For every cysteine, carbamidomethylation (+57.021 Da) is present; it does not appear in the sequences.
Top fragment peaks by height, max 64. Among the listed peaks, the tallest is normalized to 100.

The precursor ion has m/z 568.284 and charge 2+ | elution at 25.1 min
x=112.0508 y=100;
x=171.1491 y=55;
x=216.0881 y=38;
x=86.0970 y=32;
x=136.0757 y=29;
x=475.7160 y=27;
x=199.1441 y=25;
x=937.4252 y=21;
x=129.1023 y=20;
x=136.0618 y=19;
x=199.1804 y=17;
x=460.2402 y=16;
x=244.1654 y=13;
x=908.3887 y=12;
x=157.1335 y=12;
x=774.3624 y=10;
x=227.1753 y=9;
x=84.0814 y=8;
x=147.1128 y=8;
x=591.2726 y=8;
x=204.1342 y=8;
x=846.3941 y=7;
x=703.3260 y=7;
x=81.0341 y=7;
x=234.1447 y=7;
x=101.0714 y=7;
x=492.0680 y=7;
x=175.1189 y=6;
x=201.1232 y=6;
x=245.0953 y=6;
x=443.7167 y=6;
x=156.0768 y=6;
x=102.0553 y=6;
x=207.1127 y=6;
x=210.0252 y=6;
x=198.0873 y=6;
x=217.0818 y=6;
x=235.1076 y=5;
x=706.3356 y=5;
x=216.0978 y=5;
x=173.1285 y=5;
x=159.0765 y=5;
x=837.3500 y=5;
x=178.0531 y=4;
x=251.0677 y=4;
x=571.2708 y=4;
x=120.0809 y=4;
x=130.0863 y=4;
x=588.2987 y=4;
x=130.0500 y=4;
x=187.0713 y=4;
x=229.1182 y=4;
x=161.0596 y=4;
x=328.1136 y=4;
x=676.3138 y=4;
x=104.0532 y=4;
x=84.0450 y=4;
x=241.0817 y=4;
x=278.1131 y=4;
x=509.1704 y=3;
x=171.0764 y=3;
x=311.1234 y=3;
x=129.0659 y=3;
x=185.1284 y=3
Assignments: y1 +K at 147.1128, y2 +S at 234.1447, y4 +PE at 460.2402, y5 +Q at 588.2987, y6 +D at 703.3260, y7 +A at 774.3624, y8 +Y at 937.4252, b2 +VV at 199.1441, y1-18 at 129.1023, y1-17 at 130.0863, y5-17 at 571.2708, a2 at 171.1491, imm. E-18 at 84.0450, imm. K-17 at 84.0814, imm. Q at 101.0714, imm. E at 102.0553, imm. Y at 136.0757
Sequence: VVYADQPESK (0.99)
Calculated mass: 1134.5557 Da
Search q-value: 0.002
Stretches of unproven order: P7-E8

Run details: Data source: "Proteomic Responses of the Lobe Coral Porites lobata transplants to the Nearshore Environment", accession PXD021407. Sample origin: Porites lobata. The sample: material: coral fragment; extract: host S9 post-mitochondrial protein fraction, tryptic digest. The digesting enzyme was trypsin. Acquisition details: instrument Q Exactive, fragmentation HCD.